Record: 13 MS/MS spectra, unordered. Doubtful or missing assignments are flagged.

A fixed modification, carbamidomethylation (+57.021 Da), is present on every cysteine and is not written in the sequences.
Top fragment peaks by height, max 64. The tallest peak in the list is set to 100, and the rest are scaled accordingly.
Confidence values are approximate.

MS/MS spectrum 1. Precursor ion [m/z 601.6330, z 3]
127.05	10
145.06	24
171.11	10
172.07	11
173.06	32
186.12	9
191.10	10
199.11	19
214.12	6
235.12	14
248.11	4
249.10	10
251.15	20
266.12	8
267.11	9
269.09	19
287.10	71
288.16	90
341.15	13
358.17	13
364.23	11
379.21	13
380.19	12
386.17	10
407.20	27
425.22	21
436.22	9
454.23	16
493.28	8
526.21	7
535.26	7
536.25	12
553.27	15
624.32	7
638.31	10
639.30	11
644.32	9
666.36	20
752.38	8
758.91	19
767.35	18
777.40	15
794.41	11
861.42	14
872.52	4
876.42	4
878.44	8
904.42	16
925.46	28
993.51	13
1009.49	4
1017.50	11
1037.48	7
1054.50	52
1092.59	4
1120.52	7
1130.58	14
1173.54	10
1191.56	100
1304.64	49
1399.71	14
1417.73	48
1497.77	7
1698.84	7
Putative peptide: DGNVLLHEMQIQHPTA
Est. probability: 99%
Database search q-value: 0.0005 | Measured neutral mass: 1801.877 Da
Matched peaks:
- a2, 145.06
- internal PT-CO, 171.11
- internal GN, 172.07
- b2, 173.06
- internal NV-CO, 186.12
- y2, 191.10
- internal PT, 199.11
- internal NV, 214.12
- internal HP, 235.12
- internal HE-H2O, 249.10
- internal LH, 251.15
- internal QH, 266.12
- internal HE, 267.11
- b3-H2O, 269.09
- b3, 287.10
- y3, 288.16
- a4, 358.17
- internal LLH, 364.23
- internal IQH, 379.21
- internal LHE, 380.19
- b4, 386.17
- y4-H2O, 407.20
- y4, 425.22
- y8-H2O²⁺, 454.23
- internal LLHE, 493.28
- internal HEMQ, 526.21
- y5-H2O, 535.26
- y5, 553.27
- y11-NH3²⁺, 644.32
- y6, 666.36
- y13²⁺, 758.91
- y7-NH3, 777.40
- y7, 794.41
- b8-NH3, 861.42
- b8, 878.44
- y8, 925.46
- b9, 1009.49
- y9-NH3, 1037.48
- y9, 1054.50
- b10-NH3, 1120.52
- y10-H2O, 1173.54
- y10, 1191.56
- y11, 1304.64
- y12-H2O, 1399.71
- y12, 1417.73

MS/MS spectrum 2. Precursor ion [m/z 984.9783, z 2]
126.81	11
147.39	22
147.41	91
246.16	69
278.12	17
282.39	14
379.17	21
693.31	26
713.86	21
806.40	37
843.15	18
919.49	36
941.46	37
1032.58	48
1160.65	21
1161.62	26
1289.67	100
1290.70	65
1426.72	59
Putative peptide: YNTYHEQLLLTGSSDAR isolated at M+1
Est. probability: 99%
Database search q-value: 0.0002 | Measured neutral mass: 1967.942 Da (M+1 peak)
Matched peaks:
- y2, 246.16
- b2, 278.12
- b3, 379.17
- y7, 693.31
- y13²⁺, 713.86
- y8, 806.40
- y9, 919.49
- y10, 1032.58
- y11, 1160.65
- y12, 1289.67
- y13, 1426.72

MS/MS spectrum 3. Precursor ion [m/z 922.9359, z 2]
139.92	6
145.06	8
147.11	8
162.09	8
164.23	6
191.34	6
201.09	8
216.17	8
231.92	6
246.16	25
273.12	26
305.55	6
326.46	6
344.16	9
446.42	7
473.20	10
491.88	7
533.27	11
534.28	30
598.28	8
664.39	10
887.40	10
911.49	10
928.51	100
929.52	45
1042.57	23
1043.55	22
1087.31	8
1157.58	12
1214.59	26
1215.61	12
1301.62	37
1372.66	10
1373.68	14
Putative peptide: AESGQASGN(+0.98)NPSGLNEAIK
Est. probability: 80%
Not ruled out: AESGQASGNN(+0.98)PSGLNEAIK, 15%
Localization is not certain.
From protein: Alanine--tRNA ligase (LOC113501557, A0A7E5WDQ2) | Measured neutral mass: 1843.857 Da
Matched peaks (top candidate):
- internal SG, 145.06
- y1, 147.11
- b2, 201.09
- internal SGQ, 273.12
- internal SGQA, 344.16
- b5, 473.20
- internal PSGLNE, 598.28
- y18²⁺, 887.40
- y9-NH3, 911.49
- y9, 928.51
- y10, 1042.57
- y11, 1157.58
- y12, 1214.59
- y13, 1301.62
- y14, 1372.66

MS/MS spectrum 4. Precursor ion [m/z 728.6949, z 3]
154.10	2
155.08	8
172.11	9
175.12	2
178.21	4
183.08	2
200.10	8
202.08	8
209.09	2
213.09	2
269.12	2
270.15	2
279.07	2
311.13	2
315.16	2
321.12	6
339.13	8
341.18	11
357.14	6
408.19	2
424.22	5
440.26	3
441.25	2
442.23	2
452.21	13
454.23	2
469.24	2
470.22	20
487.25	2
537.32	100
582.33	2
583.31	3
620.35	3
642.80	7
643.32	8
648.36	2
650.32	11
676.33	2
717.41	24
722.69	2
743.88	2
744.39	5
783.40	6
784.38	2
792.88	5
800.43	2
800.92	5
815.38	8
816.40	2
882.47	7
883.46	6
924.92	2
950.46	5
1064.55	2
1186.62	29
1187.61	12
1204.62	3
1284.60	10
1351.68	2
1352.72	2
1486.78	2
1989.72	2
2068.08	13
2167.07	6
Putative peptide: QASSLISNVPDKEPT(+79.97)PPPAR
Est. probability: 99%
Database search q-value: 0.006 | From protein: Zinc finger CCHC domain-containing protein 8 homolog (LOC113491755, A0A7E5V8V2) | Measured neutral mass: 2183.063 Da
Matched peaks:
- y3²⁺, 172.11
- y1, 175.12
- b2-NH3, 183.08
- b2, 200.10
- internal SN, 202.08
- internal PD, 213.09
- b3-H2O, 269.12
- internal PT(+79.97), 279.07
- internal ISN, 315.16
- internal PDK, 341.18
- b4-NH3, 357.14
- y7²⁺, 408.19
- y4, 440.26
- b5-H2O, 469.24
- b5-NH3, 470.22
- b5, 487.25
- y5, 537.32
- b6-H2O, 582.33
- b6-NH3, 583.31
- y6-H3PO4, 620.35
- y11²⁺, 642.80
- y7-H3PO4, 717.41
- precursor-H2O³⁺, 722.69
- y14-H3PO4²⁺, 743.88
- b8-H2O, 783.40
- b8-NH3, 784.38
- y14²⁺, 792.88
- y15-H3PO4²⁺, 800.43
- y7, 815.38
- b9-H2O, 882.47
- b9-NH3, 883.46
- y11-H3PO4, 1186.62
- y11, 1284.60
- b13-H2O, 1351.68
- y14-H3PO4, 1486.78

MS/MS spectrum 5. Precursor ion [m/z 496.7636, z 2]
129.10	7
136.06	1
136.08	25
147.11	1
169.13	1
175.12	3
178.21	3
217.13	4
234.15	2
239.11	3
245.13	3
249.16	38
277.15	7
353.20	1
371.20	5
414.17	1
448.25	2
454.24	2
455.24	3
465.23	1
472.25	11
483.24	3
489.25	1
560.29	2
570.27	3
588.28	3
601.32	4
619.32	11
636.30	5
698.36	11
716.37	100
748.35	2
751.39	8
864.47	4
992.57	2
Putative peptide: YLPFTHSK
Est. probability: 99%
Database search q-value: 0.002 | Measured neutral mass: 991.513 Da
Matched peaks:
- y1-H2O, 129.10
- imm. Y, 136.08
- y1, 147.11
- internal PF-CO, 217.13
- y2, 234.15
- internal TH, 239.11
- internal PF, 245.13
- a2, 249.16
- b2, 277.15
- y3-H2O, 353.20
- y3, 371.20
- y4-H2O, 454.24
- y4, 472.25
- internal PFTH, 483.24
- internal PFTHS, 570.27
- y5, 619.32
- y6-H2O, 698.36
- y6, 716.37

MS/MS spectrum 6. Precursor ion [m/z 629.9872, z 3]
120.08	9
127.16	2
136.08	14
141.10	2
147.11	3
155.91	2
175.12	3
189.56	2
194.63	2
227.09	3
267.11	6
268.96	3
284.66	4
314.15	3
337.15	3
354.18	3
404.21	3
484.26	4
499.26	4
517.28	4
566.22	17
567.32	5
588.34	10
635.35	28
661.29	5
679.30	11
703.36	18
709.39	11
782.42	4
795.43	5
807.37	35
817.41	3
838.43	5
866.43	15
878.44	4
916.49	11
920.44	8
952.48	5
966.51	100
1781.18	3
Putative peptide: HEPDSLQIPSFPVYTR isolated at M+2
Est. probability: 99%
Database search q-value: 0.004 | From protein: Endoribonuclease Dcr-1-like (LOC113508936, A0A7E5X5P0) | Measured neutral mass: 1886.940 Da (M+2 peak)
Matched peaks:
- imm. F, 120.08
- imm. Y, 136.08
- y1, 175.12
- b2, 267.11
- b5, 566.22
- y5, 635.35
- b6-H2O, 661.29
- b6, 679.30
- y6, 782.42
- b7, 807.37
- y15-NH3²⁺, 866.43
- b8, 920.44
- y8, 966.51

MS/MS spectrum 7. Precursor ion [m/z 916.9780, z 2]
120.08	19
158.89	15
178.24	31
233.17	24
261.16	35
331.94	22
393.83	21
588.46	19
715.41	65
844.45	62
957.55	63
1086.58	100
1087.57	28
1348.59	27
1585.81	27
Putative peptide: IFEENLELEGLQLER isolated at M+1
Est. probability: 90%
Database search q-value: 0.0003 | Measured neutral mass: 1831.941 Da (M+1 peak)
Matched peaks:
- imm. F, 120.08
- a2, 233.17
- b2, 261.16
- y6, 715.41
- y7, 844.45
- y8, 957.55
- y9, 1086.58

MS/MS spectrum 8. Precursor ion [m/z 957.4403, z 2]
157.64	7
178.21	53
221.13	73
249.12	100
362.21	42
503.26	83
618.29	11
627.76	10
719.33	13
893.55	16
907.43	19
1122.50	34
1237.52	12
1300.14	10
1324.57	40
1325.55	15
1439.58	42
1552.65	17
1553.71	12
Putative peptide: TFILDSDTNSTTN(+0.98)GSSPR
Est. probability: 99%
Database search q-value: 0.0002 | Measured neutral mass: 1912.866 Da
Matched peaks:
- a2, 221.13
- b2, 249.12
- b3, 362.21
- y5, 503.26
- y6, 618.29
- y7, 719.33
- y9, 907.43
- y11, 1122.50
- y12, 1237.52
- y13, 1324.57
- y14, 1439.58
- y15, 1552.65

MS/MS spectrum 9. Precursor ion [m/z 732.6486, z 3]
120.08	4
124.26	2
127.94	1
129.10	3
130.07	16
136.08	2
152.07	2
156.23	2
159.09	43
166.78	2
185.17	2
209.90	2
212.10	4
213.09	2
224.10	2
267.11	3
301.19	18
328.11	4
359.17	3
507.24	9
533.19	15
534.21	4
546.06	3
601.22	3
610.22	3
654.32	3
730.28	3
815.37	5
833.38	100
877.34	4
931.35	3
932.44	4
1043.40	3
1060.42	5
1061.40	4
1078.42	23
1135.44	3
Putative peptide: no peptide assigned
Measured neutral mass: 2194.924 Da

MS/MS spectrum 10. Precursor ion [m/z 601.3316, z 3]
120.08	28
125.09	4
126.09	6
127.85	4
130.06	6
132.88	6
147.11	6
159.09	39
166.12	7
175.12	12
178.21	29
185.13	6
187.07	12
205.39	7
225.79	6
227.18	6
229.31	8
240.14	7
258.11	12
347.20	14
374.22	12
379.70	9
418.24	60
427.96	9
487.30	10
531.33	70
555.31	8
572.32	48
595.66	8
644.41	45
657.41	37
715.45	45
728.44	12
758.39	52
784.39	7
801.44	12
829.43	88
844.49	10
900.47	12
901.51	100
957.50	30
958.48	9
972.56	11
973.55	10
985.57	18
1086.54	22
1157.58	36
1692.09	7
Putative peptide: RSQSLWAAGEALLAATR isolated at M+1
Est. probability: 99%
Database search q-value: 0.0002 | From protein: MICOS complex subunit MIC60 (LOC113494706, A0A7E5VKW5) | Measured neutral mass: 1800.973 Da (M+1 peak)
Matched peaks:
- imm. W, 159.09
- y1, 175.12
- internal AL, 185.13
- internal GE, 187.07
- internal AGE, 258.11
- y3, 347.20
- b6²⁺, 379.70
- y4, 418.24
- y5, 531.33
- b5, 572.32
- y6, 644.41
- y7, 715.45
- b6, 758.39
- a7, 801.44
- b7, 829.43
- y8, 844.49
- b8, 900.47
- y9, 901.51
- b9, 957.50
- y10, 972.56
- b10, 1086.54
- b11, 1157.58

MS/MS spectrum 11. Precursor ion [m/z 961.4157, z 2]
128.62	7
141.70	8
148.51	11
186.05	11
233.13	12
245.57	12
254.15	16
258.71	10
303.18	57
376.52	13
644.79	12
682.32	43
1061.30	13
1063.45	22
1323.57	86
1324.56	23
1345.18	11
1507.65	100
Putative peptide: EGIDPSPYYW(+31.99)YTDQR
Est. probability: 40%
Measured neutral mass: 1920.817 Da
Matched peaks:
- y2, 303.18
- y5, 682.32
- y7, 1063.45
- y9, 1323.57
- y11, 1507.65

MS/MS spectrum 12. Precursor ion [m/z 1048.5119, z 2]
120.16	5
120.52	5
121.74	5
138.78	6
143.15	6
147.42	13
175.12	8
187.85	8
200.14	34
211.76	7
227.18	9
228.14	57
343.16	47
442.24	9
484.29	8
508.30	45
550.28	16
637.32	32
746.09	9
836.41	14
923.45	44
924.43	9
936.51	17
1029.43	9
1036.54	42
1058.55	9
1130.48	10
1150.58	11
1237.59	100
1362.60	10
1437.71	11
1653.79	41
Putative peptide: NLDVTDSISNLSAQSSSTQK isolated at M+1
Est. probability: 99%
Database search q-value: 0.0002 | From protein: Leucine-rich repeat-containing protein DDB_G0290503 isoform X1 (LOC113509037, A0A7E5X4E8) | Measured neutral mass: 2095.009 Da (M+1 peak)
Matched peaks:
- a2, 200.14
- b2, 228.14
- b3, 343.16
- b4, 442.24
- y5, 550.28
- y6, 637.32
- y8, 836.41
- y9, 923.45
- y10, 1036.54
- y11, 1150.58
- y12, 1237.59
- y14, 1437.71
- y16, 1653.79

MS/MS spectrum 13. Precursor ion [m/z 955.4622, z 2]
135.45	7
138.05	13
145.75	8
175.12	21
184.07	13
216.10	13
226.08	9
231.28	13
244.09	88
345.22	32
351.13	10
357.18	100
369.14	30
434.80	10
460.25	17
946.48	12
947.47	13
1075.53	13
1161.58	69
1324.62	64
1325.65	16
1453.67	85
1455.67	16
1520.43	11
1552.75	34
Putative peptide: NELVEYSQMQNIDVAR isolated at M+1
Est. probability: 99%
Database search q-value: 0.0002 | From protein: Large ribosomal subunit protein uL10m (LOC113493328, A0A7E5VFI8) | Measured neutral mass: 1908.910 Da (M+1 peak)
Matched peaks:
- y1, 175.12
- a2, 216.10
- b2-H2O, 226.08
- b2, 244.09
- y3, 345.22
- b3, 357.18
- y4, 460.25
- y8, 946.48
- y10, 1161.58
- y11, 1324.62
- y12, 1453.67
- y13, 1552.75

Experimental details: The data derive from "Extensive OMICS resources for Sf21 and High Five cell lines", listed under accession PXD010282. The study's record names Spodoptera frugiperda and Trichoplusia ni. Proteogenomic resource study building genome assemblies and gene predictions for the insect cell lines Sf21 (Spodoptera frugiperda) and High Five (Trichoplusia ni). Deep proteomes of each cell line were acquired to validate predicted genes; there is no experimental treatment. Proteins were proteolysed with trypsin. Fragment m/z values are singly charged equivalents where a charge could be assigned, and as recorded otherwise.